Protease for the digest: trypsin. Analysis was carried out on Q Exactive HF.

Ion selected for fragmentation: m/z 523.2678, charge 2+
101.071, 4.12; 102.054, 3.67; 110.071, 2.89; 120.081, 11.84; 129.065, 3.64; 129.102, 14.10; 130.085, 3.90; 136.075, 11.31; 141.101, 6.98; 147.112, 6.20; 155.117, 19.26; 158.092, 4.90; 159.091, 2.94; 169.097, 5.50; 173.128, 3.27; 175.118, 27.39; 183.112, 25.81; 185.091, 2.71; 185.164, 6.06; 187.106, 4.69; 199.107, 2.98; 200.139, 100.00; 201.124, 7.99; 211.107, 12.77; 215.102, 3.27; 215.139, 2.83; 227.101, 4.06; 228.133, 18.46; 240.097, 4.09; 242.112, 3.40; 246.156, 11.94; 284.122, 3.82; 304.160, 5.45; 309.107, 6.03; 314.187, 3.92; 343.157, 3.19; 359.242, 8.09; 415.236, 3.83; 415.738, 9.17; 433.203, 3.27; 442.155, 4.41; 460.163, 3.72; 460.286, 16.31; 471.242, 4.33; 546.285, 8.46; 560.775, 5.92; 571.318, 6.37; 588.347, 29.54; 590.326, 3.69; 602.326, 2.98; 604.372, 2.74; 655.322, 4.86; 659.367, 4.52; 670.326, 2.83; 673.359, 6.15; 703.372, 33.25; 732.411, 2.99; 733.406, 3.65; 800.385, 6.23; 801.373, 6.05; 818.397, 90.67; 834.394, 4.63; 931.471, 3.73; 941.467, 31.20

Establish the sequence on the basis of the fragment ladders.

Precursor m/z = 523.2678, charge = 2+, neutral mass = 1044.521 Da.

Starting from water plus a proton (19.018), the y series reads from the C-terminus:
y1 175.118: +156.100 = R
y2 246.156: +71.038 = A
y3 359.242: +113.086 = L/I
y4 460.286: +101.044 = T
y5 588.347: +128.061 = Q
y6 703.372: +115.025 = D
y7 818.397: +115.025 = D
y8 931.471: +113.074 = L/I
Between the last y ion and the whole peptide (MH+): 114.06 = N

b ions read from the N-terminal end; the starting point is a proton (1.007):
b2 228.133: +227.126 = maybe A + R, or L/I + N, or Q + V; order not shown
b3 343.157: +115.024 = D
b? 800.385: +457.228 = an unread stretch
Mass difference, last b ion to MH+ minus H2O: 227.13 = maybe A + R, or L/I + N, or Q + V; order not shown

The match is the peptide NLDDQTIAR. Its calculated mass is 1044.520 Da. These steps cannot tell L from I.

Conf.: secure, 99%
Fragment assignments: 101.071 imm Q | 158.092 y1-NH3 | 175.118 y1 | 200.139 a2 | 211.107 b2-NH3 | 215.139 internal TI | 228.133 b2 | 246.156 y2 | 343.157 b3 | 359.242 y3 | 460.163 internal DDQT | 460.286 y4 | 571.318 y5-NH3 | 588.347 y5 | 703.372 y6 | 800.385 b7 | 801.373 y7-NH3 | 818.397 y7 | 931.471 y8